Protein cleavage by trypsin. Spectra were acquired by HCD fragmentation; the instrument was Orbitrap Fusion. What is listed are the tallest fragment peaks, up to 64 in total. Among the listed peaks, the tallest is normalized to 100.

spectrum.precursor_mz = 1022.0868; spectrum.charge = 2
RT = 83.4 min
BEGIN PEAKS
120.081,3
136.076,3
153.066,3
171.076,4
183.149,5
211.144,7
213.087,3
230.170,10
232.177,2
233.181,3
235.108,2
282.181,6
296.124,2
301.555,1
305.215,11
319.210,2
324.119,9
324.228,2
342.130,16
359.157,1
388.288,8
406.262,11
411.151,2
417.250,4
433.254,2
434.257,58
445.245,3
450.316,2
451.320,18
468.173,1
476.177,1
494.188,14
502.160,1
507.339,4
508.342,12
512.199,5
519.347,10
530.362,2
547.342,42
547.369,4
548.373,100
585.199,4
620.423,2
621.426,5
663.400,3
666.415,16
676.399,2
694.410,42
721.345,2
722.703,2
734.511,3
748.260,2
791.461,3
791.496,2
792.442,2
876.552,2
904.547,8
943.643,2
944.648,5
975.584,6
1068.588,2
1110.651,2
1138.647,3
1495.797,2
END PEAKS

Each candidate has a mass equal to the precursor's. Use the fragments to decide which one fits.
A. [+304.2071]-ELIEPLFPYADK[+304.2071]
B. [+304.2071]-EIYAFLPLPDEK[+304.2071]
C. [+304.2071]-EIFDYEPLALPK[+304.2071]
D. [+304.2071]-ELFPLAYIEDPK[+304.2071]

The answer is [+304.2071]-ELFPLAYIEDPK[+304.2071], option D.

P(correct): 99%
Marked peaks: 120.081: imm(F), 136.076: imm(Y), 183.149: int. PL-CO, 211.144: int. PL, 213.087: int. DP, 235.108: int. AY, 282.181: int. PLA, 305.215: cleaved tag, 324.119: int. EDP-H2O, 342.130: int. EDP, 406.262: a1, 434.257: b1, 445.245: int. PLAY, 451.320: y1, 519.347: a2, 530.362: y2-H2O, 547.342: b2, 548.373: y2, 663.400: y3, 666.415: a3, 676.399: b3-H2O, 694.410: b3, 791.461: b4, 792.442: y4, 876.552: a5, 904.547: b5, 975.584: b6, 1068.588: y6, 1110.651: a7, 1138.647: b7, 1495.797: b10